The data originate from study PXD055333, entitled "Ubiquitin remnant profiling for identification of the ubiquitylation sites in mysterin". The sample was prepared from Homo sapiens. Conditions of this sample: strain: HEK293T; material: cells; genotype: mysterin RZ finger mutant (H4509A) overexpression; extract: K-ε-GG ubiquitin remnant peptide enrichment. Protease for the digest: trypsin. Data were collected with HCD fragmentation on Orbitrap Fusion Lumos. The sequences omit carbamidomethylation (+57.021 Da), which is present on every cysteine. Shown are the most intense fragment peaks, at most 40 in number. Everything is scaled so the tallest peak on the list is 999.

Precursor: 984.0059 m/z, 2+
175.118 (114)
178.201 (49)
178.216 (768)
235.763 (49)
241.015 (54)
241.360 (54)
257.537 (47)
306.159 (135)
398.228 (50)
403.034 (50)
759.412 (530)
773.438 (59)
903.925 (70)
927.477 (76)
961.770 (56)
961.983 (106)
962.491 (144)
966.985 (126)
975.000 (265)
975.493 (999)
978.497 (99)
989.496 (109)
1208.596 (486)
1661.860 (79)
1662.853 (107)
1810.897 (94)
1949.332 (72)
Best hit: RLLNFDTELSTK(gg)EMR (0.90)
Mass error: +1.5 ppm | Intensity explained: 62% | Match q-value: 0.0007 | Protein: E3 ubiquitin-protein ligase RNF213 (RNF213, Q63HN8) | Protein positions: 4660-4674 | Organism: Homo sapiens | Precursor neutral mass: 1965.997 Da | Order taken from the database: L2-D6, T7-E8, L9-E13
Fragment ions:
  175.118 y1
  306.159 y2
  759.412 b6
  975.000 precursor-H2O(2+)
  975.493 precursor-NH3(2+)
  978.497 y7
  989.496 b8
  1208.596 y9
  1661.860 b13
  1662.853 b13 M+1
  1810.897 y14